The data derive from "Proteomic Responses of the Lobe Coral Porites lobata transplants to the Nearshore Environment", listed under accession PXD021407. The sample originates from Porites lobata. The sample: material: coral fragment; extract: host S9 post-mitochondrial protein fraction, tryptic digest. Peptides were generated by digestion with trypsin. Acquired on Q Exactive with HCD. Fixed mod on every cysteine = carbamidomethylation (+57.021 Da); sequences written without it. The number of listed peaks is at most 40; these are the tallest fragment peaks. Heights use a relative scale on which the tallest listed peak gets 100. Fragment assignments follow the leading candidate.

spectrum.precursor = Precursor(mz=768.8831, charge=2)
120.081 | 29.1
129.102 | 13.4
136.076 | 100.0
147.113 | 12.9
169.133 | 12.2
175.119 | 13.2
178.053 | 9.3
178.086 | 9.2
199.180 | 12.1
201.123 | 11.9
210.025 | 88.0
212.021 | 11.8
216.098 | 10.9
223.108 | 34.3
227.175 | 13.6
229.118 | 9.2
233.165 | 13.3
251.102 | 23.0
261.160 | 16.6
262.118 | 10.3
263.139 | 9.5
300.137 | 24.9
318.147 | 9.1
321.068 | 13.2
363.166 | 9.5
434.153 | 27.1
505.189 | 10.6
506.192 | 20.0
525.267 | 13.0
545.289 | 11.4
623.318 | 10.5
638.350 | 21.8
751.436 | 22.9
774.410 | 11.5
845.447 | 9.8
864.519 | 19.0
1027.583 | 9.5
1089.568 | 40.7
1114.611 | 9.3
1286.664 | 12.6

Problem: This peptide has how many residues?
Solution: 13 residues long.

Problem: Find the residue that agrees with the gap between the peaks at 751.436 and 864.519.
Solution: Peak-to-peak difference 113.083; matches leucine or isoleucine (L/I), residue mass 113.084.

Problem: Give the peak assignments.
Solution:
y1-18	129.10
Y immonium	136.08
y1	147.11
a2	223.11
b2	251.10
y4	525.27
y5	638.35
y6	751.44
y7	864.52
y8	1027.58
y9	1114.61
y11	1286.66

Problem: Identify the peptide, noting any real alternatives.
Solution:
  YSGDSYIILNTYK (0.99)

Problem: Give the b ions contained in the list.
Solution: b2.

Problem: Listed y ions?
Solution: y1, y4, y5, y6, y7, y8, y9 and y11.

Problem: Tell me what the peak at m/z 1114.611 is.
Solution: The peak at m/z 1114.611 belongs to y9, i.e. the last 9 residues (SYIILNTYK), charge 1+.

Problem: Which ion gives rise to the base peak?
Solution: m/z 136.076 is due to Y immonium, that is, the immonium ion of tyrosine.